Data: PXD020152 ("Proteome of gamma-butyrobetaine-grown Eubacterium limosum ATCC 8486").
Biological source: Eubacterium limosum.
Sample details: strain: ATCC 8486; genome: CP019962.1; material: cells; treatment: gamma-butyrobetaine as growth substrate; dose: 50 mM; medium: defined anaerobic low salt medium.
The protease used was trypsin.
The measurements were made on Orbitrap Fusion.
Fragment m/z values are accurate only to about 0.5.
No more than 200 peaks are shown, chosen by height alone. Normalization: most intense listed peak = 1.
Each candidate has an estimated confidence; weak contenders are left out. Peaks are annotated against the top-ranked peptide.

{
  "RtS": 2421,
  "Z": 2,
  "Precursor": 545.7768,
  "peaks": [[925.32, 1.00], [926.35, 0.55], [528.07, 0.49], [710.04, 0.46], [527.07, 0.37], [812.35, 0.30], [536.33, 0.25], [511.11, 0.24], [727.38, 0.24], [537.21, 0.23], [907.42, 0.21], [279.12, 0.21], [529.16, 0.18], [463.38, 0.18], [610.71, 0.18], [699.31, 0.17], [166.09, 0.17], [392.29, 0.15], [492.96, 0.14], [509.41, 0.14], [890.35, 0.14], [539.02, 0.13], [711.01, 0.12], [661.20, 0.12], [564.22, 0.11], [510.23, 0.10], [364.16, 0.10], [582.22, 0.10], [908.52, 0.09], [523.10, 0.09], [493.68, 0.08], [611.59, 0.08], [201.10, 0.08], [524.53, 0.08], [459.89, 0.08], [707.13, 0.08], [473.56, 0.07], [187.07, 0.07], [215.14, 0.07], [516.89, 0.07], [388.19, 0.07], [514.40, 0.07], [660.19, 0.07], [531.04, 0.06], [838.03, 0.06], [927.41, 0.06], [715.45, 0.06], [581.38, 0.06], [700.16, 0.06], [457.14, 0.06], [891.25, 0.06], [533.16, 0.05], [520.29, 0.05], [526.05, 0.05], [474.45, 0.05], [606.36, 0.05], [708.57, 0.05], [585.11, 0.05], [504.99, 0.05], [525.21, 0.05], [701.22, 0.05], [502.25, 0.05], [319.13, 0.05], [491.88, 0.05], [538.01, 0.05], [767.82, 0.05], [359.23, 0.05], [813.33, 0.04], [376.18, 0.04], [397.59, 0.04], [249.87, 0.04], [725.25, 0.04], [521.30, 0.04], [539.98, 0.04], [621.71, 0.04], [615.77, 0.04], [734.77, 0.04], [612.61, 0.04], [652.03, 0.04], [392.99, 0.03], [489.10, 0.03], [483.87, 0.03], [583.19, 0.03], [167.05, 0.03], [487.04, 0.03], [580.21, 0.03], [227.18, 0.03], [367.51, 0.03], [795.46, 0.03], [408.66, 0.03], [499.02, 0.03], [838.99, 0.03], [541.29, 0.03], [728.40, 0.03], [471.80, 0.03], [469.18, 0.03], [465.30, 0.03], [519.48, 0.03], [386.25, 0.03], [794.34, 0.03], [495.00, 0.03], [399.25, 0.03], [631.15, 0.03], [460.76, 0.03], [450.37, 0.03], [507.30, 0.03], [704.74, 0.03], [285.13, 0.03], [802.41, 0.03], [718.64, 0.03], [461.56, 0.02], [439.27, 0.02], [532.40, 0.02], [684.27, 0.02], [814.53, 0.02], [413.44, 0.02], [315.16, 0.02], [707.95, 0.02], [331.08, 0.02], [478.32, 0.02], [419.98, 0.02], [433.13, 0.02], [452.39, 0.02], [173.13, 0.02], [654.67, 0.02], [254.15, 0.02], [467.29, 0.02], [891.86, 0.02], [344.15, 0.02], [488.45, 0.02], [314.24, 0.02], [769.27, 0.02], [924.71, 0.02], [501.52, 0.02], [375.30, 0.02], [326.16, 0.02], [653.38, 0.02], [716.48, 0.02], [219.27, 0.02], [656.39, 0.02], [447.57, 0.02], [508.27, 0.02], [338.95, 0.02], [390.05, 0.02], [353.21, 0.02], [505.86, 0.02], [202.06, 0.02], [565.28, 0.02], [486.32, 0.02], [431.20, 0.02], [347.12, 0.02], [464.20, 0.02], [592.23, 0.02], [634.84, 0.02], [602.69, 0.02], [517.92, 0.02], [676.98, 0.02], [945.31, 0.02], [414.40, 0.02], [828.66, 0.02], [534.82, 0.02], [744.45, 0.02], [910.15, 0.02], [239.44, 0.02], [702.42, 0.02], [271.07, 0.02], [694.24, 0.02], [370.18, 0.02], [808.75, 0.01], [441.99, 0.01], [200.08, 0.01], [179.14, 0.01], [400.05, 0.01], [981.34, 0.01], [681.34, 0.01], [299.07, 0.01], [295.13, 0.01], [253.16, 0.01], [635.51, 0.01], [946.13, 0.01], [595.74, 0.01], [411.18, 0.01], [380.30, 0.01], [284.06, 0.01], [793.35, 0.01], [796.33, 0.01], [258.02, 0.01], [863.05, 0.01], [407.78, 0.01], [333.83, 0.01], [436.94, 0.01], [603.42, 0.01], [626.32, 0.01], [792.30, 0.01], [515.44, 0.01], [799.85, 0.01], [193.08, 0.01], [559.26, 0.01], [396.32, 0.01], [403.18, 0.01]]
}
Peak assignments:
y1	166.09
y2	279.12
y3	392.29
y4	507.30
y5	564.22
y6	727.38
y7	890.35
b2	201.10
b3	364.16
b4	527.07
b6	699.31
b7	812.35
b8	925.32
b7-18	794.34
b8-18	907.42
a2	173.13
y5 13C	565.28
b6 13C	700.16
y6 13C	728.40
b7 13C	813.33
y7 13C	891.25
b8-18 13C	908.52
b8 13C	926.35
Sequence: SIYYGDILF
Probability: 99%
PTMs: none
Chemical formula: C54H75N9O15
Theoretical neutral mass: 1089.5383 Da
Intensity explained: 34%
Precursor neutral mass: 1089.539 Da